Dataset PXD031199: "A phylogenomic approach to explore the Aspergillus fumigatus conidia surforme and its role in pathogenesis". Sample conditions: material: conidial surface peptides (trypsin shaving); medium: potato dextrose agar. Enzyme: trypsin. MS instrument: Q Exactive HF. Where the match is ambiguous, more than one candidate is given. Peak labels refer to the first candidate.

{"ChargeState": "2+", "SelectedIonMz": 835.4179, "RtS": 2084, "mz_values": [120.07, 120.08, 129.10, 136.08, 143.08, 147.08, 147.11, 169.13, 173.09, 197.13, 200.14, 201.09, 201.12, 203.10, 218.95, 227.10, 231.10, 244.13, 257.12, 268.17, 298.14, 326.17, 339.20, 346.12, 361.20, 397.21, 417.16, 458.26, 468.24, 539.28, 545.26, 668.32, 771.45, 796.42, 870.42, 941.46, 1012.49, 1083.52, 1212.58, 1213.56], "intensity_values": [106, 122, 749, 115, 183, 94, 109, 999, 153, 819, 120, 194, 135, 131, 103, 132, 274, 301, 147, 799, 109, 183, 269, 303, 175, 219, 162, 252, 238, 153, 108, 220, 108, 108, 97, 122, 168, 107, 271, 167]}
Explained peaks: 120.07 = y1 | 173.09 = y2-H2O | 203.10 = a2 | 231.10 = b2 | 244.13 = y3-H2O | 268.17 = internal-PVA | 298.14 = internal-AEP | 326.17 = internal-PVE | 339.20 = internal-PVAA | 346.12 = b3 | 397.21 = internal-PVEA | 417.16 = b4 | 458.26 = y5 | 468.24 = internal-PVEAA | 539.28 = internal-PVEAAA | 545.26 = b5 | 870.42 = b8 | 941.46 = b9 | 1012.49 = b10 | 1083.52 = b11 | 1212.58 = b12
Peptide: TEDAKPVEAAAEPVAAT
ID confidence: confident
Could also be: -
Elemental formula: C71H116N18O28; Error: +0.4 ppm; Intensity explained: 49%; Bond coverage: 10 of 16; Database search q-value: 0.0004; Residues the ladder does not order: T1-E2, P6-E8, P13-A16